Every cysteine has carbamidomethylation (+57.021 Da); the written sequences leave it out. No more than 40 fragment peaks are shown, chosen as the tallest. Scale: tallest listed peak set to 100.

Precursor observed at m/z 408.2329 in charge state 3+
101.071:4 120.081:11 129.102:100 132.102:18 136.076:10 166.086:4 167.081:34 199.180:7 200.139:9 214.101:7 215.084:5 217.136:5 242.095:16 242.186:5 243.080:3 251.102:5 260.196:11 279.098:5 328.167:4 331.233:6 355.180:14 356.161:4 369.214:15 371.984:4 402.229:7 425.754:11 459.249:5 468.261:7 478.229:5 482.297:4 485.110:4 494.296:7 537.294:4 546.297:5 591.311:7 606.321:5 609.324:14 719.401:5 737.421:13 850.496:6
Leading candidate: QMILKDYAKL (99%)
Mods: none; Calculated monoisotopic mass: 1221.6791 Da; Precursor error: -1.8 ppm; Matched intensity: 53%; Bond coverage: 8 of 9; Source protein: Peroxisomal multifunctional enzyme type 2 (HSD17B4, P51659); Taxon: Homo sapiens; Observed mass: 1221.677 Da; Order not fixed by the main ion series: Q1-M2
Fragment annotation: 101.071 is a1 | 132.102 is y1 | 136.076 is Y immonium | 200.139 is internal AK | 242.095 is b2-H2O | 242.186 is y2-H2O | 243.080 is b2-NH3 | 251.102 is internal DY-CO | 260.196 is y2 | 279.098 is internal DY | 331.233 is y3 | 355.180 is b3-H2O | 356.161 is b3-NH3 | 369.214 is y6(2+) | 402.229 is precursor-H2O(3+) | 425.754 is y7(2+) | 468.261 is b4-H2O | 478.229 is internal KDYA | 482.297 is y8(2+) | 494.296 is y4 | 537.294 is b9-H2O(2+) | 546.297 is b9(2+) | 591.311 is y5-H2O | 609.324 is y5 | 719.401 is y6-H2O | 737.421 is y6 | 850.496 is y7

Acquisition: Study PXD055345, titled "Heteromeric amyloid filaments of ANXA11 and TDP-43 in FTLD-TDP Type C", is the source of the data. The sample was obtained from Homo sapiens. Sample details: material: prefrontal cortex, sarkosyl-insoluble filament extract; clinical group: FTLD-TDP type C; extract: sarkosyl-insoluble, chymotrypsin digest; fraction: 1. The protease here was chymotrypsin. Spectra from Q Exactive Plus, fragmentation method HCD.